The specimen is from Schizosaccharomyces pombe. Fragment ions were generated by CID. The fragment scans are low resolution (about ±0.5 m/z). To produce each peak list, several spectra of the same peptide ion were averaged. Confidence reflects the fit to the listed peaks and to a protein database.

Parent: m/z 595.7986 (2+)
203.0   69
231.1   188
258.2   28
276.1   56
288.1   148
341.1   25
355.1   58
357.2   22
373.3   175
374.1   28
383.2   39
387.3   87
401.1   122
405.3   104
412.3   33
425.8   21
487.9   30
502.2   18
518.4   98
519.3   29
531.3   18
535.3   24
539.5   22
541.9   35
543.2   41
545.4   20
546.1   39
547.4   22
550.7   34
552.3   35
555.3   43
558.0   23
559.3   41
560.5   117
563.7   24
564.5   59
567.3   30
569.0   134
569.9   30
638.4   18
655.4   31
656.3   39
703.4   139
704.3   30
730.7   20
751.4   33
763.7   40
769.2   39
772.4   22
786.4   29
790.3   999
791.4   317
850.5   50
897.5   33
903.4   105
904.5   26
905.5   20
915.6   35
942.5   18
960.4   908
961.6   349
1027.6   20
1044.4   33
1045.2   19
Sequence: TEGISNAIEEK (confidence 0.99)
Theoretical neutral mass: 1189.5826 Da | Taxon: Schizosaccharomyces pombe
Identified fragments:
* 203.0 = a2+
* 231.1 = b2+
* 258.2 = y2-H2O+
* 276.1 = y2+
* 288.1 = b3+
* 373.3 = a4+
* 383.2 = b4-H2O+
* 401.1 = b4+
* 405.3 = y3+
* 518.4 = y4+
* 519.3 = y4+ M+1
* 655.4 = b7-H2O+
* 656.3 = b7-NH3+
* 703.4 = y6+
* 704.3 = y6+ M+1
* 772.4 = y7-H2O+
* 786.4 = b8+
* 790.3 = y7+
* 791.4 = y7+ M+1
* 897.5 = b9-H2O+
* 903.4 = y8+
* 904.5 = y8+ M+1
* 915.6 = b9+
* 942.5 = y9-H2O+
* 960.4 = y9+
* 961.6 = y9+ M+1
* 1044.4 = b10+